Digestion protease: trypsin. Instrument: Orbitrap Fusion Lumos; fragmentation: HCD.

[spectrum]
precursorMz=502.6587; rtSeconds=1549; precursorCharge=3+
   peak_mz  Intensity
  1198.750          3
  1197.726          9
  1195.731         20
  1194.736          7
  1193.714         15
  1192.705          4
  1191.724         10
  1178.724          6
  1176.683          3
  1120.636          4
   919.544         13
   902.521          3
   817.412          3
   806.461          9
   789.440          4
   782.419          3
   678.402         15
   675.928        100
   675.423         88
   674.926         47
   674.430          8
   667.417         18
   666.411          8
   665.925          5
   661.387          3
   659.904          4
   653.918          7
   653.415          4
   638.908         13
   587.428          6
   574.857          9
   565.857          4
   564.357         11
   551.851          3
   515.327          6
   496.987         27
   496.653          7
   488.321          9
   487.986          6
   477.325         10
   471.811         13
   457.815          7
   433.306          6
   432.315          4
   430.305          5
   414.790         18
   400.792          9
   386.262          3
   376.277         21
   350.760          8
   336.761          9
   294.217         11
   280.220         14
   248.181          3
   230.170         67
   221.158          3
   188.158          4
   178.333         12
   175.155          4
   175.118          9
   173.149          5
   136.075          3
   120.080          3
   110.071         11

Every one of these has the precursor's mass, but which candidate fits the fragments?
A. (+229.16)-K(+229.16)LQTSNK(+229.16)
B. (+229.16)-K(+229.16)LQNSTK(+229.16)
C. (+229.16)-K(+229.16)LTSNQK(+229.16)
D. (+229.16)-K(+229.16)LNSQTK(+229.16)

B: (+229.16)-K(+229.16)LQNSTK(+229.16). Ion types: b and y; matched: 9 for A, 13 for B, 7 for C and 9 for D.

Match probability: 99%
Interpreted peaks:
  230.170 intact tag
  294.217 b1++
  350.760 b2++
  376.277 y1
  414.790 b3++
  471.811 b4++
  477.325 y2
  496.653 precursor-H2O+++
  496.987 precursor-NH3+++
  515.327 b5++
  564.357 y3
  565.857 b6++
  587.428 b1
  678.402 y4
  806.461 y5
  902.521 y6-NH3
  919.544 y6